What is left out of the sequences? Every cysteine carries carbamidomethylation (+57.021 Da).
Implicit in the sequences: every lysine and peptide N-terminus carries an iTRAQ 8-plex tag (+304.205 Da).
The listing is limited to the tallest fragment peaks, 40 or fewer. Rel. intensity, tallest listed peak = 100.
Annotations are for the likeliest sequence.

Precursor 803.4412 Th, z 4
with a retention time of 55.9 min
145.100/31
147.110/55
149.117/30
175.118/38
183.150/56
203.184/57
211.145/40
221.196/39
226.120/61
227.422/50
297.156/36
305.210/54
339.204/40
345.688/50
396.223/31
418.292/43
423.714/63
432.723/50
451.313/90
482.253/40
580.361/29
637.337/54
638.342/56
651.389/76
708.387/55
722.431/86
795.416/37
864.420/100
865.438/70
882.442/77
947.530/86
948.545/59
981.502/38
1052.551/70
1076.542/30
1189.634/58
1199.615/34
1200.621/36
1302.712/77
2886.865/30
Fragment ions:
864.420: b7-H2O
451.313: y1
947.530: y6
722.431: y4
882.442: b7
651.389: y3
1052.551: b9
708.387: b5
637.337: b4
305.210: cleaved tag
981.502: b8
795.416: b6
297.156: PQA internal
1200.621: b10 iso1
1199.615: b10
396.223: PLQG internal
580.361: y2
Possible peptides:
1. SSGTASSVAFTPLQGLEIVNPQAAEK (very likely)
Chemical formula: C127[13C]14H232N36[15N]2O46; Calculated monoisotopic mass: 3209.7393 Da; Mass error: -1.1 ppm; Intensity explained: 47%; Cleavages seen: 12 of 25; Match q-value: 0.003; Order taken from the database: S1-T4, T11-N20, P21-Q22

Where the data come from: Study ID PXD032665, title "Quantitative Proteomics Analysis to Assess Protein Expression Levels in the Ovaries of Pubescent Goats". Taxonomy: Capra hircus. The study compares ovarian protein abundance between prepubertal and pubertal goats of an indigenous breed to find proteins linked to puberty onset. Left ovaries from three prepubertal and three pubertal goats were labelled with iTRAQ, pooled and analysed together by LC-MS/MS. Proteins were cut into peptides with trypsin. Recorded on Q Exactive HF.